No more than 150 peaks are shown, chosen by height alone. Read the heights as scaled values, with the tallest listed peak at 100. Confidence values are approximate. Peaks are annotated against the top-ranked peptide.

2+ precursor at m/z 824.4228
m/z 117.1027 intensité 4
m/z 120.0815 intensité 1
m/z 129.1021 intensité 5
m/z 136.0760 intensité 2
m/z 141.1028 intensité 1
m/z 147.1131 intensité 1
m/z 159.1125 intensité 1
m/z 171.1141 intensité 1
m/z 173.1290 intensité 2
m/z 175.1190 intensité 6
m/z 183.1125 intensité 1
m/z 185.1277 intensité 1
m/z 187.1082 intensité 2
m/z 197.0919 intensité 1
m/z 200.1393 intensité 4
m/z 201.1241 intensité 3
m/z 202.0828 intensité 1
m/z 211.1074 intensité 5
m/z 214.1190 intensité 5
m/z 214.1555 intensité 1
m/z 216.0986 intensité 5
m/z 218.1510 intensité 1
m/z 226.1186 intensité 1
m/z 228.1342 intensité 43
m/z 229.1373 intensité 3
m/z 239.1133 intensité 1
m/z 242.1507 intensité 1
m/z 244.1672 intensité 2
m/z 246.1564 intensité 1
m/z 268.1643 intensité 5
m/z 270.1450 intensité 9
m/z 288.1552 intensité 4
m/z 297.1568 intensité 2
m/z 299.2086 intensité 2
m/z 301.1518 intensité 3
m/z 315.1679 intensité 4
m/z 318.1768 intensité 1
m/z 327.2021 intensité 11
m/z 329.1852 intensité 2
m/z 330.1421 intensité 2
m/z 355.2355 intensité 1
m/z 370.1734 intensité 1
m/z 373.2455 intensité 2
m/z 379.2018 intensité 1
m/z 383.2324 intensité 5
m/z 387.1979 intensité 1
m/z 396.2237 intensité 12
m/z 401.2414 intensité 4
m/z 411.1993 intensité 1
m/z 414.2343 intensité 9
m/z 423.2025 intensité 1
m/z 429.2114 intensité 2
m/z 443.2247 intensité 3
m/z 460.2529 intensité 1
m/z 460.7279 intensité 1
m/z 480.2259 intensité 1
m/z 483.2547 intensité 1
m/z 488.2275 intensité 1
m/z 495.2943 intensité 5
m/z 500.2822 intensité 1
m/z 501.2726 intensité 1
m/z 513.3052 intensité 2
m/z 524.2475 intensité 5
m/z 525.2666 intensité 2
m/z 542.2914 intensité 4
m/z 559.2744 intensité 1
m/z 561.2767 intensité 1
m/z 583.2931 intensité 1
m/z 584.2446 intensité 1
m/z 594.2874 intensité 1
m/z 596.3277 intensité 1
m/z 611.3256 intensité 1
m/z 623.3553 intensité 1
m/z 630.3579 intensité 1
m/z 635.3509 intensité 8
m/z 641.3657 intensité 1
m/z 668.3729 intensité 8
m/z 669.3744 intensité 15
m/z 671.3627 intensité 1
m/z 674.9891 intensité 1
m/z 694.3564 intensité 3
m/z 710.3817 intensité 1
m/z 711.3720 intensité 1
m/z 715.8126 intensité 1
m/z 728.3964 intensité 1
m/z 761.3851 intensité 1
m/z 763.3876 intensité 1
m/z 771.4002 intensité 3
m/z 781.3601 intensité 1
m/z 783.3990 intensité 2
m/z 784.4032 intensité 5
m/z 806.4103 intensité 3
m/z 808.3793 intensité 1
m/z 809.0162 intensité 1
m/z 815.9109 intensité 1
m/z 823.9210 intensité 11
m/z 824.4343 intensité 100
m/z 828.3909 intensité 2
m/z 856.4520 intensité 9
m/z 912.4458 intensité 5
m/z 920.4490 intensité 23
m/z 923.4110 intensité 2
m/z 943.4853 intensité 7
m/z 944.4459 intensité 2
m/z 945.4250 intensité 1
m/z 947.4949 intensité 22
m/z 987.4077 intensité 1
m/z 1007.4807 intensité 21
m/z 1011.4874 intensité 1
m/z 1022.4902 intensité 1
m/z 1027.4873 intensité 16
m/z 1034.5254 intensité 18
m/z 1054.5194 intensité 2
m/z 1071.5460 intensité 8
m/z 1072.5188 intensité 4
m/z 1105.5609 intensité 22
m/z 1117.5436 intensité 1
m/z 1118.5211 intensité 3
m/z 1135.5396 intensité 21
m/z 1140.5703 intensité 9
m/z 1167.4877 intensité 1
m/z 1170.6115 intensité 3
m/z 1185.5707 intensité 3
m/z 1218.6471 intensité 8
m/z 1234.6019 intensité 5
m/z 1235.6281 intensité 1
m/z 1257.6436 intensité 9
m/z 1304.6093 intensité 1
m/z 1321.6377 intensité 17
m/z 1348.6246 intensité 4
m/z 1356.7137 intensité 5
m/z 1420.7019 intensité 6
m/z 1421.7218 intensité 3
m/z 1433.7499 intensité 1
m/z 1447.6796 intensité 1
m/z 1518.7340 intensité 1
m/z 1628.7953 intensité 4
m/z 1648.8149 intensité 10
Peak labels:
ion	m/z
y1	175.1190
a2	200.1393
b2-NH3	211.1074
b2	228.1342
b2 13C	229.1373
int QVS-H2O	297.1568
a3	299.2086
int QVS	315.1679
b3	327.2021
b4-H2O	396.2237
b4	414.2343
y3	423.2025
y4-CH4SO	460.2529
y8^2	460.7279
b5-H2O	495.2943
b5	513.3052
y4	524.2475
y10-H2O^2	559.2744
b6-H2O	623.3553
y6-CH4SO	630.3579
b6	641.3657
y6	694.3564
b7-H2O	710.3817
b7-NH3	711.3720
b7	728.3964
parent-NH3^2	815.9109
y8-CH4SO	856.4520
y8	920.4490
y9-CH4SO	943.4853
y9	1007.4807
y10-CH4SO	1071.5460
y10-NH3	1118.5211
y10	1135.5396
y11-CH4SO	1170.6115
y11	1234.6019
y12-CH4SO	1257.6436
y12-NH3	1304.6093
y12	1321.6377
y13-CH4SO	1356.7137
y13	1420.7019
Likeliest peptide: VQVSVQSPEGITTM(ox)R [99%]
Modified residues: oxidation on M14; Elemental formula: C68H118N20O25S; Error: +0.8 ppm; Matched intensity: 39%; Backbone bonds with an ion: 10 of 14; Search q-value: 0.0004; Observed mass: 1646.831 Da; Order not shown by the fragments: V1-Q2, P8-E9, G10-I11, T13-M14

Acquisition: Origin (species): Arabidopsis thaliana. Experimental condition: strain: Col-0; material: root; treatment: biotin 150 µM, 1 h; extract: streptavidin pull-down of biotinylated proteins. Digestion: trypsin. Mass spectrometer: Q Exactive HF. The peak lists were processed by MaxQuant, which moves fragments of known charge to their 1+ m/z.